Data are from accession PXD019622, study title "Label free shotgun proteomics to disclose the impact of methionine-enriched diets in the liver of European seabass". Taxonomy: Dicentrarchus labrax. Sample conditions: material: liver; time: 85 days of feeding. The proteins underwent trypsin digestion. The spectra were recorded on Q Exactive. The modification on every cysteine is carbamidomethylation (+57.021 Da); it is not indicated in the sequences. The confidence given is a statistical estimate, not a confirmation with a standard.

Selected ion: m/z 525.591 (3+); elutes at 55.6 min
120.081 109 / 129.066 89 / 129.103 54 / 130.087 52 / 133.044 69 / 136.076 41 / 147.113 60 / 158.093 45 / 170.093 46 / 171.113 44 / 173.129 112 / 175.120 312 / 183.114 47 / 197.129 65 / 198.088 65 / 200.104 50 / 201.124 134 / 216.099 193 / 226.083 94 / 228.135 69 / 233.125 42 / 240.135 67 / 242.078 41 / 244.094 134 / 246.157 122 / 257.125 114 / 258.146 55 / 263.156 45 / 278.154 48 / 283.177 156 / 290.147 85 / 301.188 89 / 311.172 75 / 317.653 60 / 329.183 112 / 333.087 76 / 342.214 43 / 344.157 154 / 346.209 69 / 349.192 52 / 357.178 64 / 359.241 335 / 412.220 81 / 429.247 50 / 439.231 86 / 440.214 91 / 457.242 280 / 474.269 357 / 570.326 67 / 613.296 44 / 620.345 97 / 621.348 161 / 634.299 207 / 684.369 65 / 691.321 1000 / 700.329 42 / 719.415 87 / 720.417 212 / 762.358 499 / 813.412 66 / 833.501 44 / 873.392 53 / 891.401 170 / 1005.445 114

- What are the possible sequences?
  1) LSGAQINEAGCDLAR (99%)

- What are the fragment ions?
  175.120 [y1]; 246.157 [y2]; 359.241 [y3]; 474.269 [y4]; 634.299 [y5]; 317.653 [y5^2]; 691.321 [y6]; 762.358 [y7]; 891.401 [y8]; 1005.445 [y9]; 201.124 [b2]; 258.146 [b3]; 329.183 [b4]; 457.242 [b5]; 570.326 [b6]; 684.369 [b7]; 813.412 [b8]; 158.093 [y1-NH3]; 342.214 [y3-NH3]; 873.392 [y8-H2O]; 183.114 [b2-H2O]; 240.135 [b3-H2O]; 311.172 [b4-H2O]; 439.231 [b5-H2O]; 440.214 [b5-NH3]; 173.129 [a2]; 301.188 [a4]; 429.247 [a5]; 129.066 [GA internal]; 198.088 [SGA-H2O internal]; 200.104 [AQ internal]; 216.099 [SGA internal]; 226.083 [NE-H2O internal]; 228.135 [IN internal]; 244.094 [NE internal]; 257.125 [GAQ internal]; 333.087 [GCD internal]; 344.157 [SGAQ internal]; 357.178 [INE internal]; 133.044 [C(cam) immonium]